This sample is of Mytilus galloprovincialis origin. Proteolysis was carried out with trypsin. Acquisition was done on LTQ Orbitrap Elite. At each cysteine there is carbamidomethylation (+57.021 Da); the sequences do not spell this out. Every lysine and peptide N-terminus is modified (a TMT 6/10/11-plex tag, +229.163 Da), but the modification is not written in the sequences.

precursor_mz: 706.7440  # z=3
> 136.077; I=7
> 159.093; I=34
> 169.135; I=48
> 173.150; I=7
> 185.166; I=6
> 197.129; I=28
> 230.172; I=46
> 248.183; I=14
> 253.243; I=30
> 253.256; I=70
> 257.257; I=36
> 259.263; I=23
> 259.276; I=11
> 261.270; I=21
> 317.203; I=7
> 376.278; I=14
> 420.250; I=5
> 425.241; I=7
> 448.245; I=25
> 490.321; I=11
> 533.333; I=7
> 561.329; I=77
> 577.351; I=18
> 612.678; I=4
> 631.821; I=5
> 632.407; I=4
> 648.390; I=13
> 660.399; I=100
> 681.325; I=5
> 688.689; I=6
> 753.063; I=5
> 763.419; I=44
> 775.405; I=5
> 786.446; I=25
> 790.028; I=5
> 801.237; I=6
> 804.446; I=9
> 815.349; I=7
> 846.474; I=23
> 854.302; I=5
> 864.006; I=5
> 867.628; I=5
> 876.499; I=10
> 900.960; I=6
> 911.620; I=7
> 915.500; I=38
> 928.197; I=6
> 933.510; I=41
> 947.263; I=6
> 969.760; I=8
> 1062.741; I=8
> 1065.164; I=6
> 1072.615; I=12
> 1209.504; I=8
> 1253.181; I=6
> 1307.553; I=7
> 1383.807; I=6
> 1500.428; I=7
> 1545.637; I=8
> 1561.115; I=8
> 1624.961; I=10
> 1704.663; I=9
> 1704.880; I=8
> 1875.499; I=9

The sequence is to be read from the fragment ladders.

Precursor m/z = 706.7440, charge = 3+, neutral mass = 2117.210 Da.

y ions in order from the C-terminus, measured from water plus a proton (19.018):
y1 376.278: +357.260 = K(+229.16)
y2 490.321: +114.043 = N
y3 577.351: +87.030 = S
y4 648.390: +71.039 = A
y5 763.419: +115.029 = D
y6 876.499: +113.080 = L/I
y8 1072.615: +196.116 = possibly P + V
Delta (MH+ - last y): 1045.60 = residues left unassigned

b series, reading in from the N-terminus, initial value a proton (1.007):
b1 317.203: +316.196 = S with the terminal +229.16
b2 448.245: +131.042 = M
b3 561.329: +113.084 = L/I
b4 660.399: +99.070 = V
b5 846.474: +186.075 = W
b6 933.510: +87.036 = S

Across the two ladders, b 933.510 to the complement of y 1072.615: 113.10 = L/I

From these steps alone: SMLVWSL[gap 196.116]LDASNK. Leu and Ile weigh the same, so both are written L.

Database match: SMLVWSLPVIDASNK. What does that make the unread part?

196.116: PV, 196.121 by calculation
The peptide's calculated mass is 2117.196 Da.

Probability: 99%
Fragment annotation: 159.093 = imm W, 169.135 = internal-PV-CO, 197.129 = internal-PV, 230.172 = whole tag, 317.203 = b1, 376.278 = y1, 420.250 = a2, 425.241 = internal-PVID, 448.245 = b2, 490.321 = y2, 533.333 = a3, 561.329 = b3, 577.351 = y3, 632.407 = a4, 648.390 = y4, 660.399 = b4, 763.419 = y5, 846.474 = b5, 876.499 = y6, 915.500 = b6-H2O, 933.510 = b6, 1072.615 = y8